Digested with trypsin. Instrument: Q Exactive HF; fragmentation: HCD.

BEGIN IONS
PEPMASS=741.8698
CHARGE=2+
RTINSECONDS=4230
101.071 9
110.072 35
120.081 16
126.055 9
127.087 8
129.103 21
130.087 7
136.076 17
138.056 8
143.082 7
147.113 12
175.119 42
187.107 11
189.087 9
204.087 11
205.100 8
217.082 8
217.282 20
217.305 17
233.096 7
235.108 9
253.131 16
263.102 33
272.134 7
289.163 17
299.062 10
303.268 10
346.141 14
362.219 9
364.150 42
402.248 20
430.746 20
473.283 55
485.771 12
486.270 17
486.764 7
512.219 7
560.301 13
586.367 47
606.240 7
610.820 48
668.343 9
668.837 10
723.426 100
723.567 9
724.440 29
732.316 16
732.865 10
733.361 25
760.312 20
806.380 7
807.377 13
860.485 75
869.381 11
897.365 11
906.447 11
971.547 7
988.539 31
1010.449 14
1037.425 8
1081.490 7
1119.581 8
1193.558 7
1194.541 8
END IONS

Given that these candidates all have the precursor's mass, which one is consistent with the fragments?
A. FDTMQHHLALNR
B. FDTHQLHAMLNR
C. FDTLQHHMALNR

A
Matched b and y ions per candidate: 20 for A, 10 for B and 12 for C.

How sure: 0.99
Annotated peaks: y6 at 723.43; y7 at 860.49; y4 at 473.28; y10^2 at 610.82; y5 at 586.37; b3 at 364.15; y1 at 175.12; imm(H) at 110.07; b2 at 263.10; y8 at 988.54; parent-NH3^2 at 733.36; y7^2 at 430.75; b6 at 760.31; y3 at 402.25; y2 at 289.16; y8-NH3^2 at 486.27; imm(F) at 120.08; a6 at 732.32; b8 at 1010.45; b3-H2O at 346.14; y9^2 at 560.30; b7 at 897.37; parent-H2O^2 at 732.87; y11^2 at 668.34; internal DT-CO at 189.09; y6^2 at 362.22; a2 at 235.11; imm(Q) at 101.07; internal DT at 217.08; y9 at 1119.58; internal TM-CO at 205.10; y2-NH3 at 272.13; internal TM at 233.10; b9 at 1081.49